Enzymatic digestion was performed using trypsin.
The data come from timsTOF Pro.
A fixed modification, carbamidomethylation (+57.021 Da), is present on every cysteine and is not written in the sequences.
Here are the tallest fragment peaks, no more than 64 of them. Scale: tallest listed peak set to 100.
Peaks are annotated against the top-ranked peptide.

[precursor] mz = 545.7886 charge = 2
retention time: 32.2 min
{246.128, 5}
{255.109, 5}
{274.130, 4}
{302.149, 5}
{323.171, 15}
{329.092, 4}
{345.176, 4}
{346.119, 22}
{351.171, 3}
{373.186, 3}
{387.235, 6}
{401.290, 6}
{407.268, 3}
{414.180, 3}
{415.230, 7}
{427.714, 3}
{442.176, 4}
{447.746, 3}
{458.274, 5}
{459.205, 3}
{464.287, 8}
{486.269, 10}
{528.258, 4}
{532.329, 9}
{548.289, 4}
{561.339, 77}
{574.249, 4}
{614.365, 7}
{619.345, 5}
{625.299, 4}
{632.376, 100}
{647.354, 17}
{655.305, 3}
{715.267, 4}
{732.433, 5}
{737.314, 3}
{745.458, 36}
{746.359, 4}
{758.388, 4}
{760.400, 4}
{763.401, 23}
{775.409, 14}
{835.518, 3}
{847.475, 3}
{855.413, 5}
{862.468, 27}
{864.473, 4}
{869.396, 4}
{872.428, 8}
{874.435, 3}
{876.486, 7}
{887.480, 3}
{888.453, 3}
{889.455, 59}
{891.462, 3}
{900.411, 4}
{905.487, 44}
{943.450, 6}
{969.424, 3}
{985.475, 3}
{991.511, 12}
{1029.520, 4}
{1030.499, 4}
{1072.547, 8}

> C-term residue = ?
Lysine, symbol K.

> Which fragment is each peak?
| m/z | ion |
|---|---|
| 407.268 | y_3 |
| 464.287 | y_4 |
| 561.339 | y_5 |
| 632.376 | y_6 |
| 745.458 | y_7 |
| 905.487 | y_8 |
| 346.119 | b_3 |
| 459.205 | b_4 |
| 888.453 | y_8-17 |
| 329.092 | b_3-17 |
| 442.176 | b_4-17 |
| 302.149 | internal PGF |
| 373.186 | internal APGF |

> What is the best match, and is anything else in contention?
ANCIAPGFIK
Confidence in the match: firm
Other candidates: none in contention
Probably co-isolated: SINQDMLLR [z=2] - y_3 401.290, y_4 532.329, y_5 647.354, y_6 775.409, y_7 889.455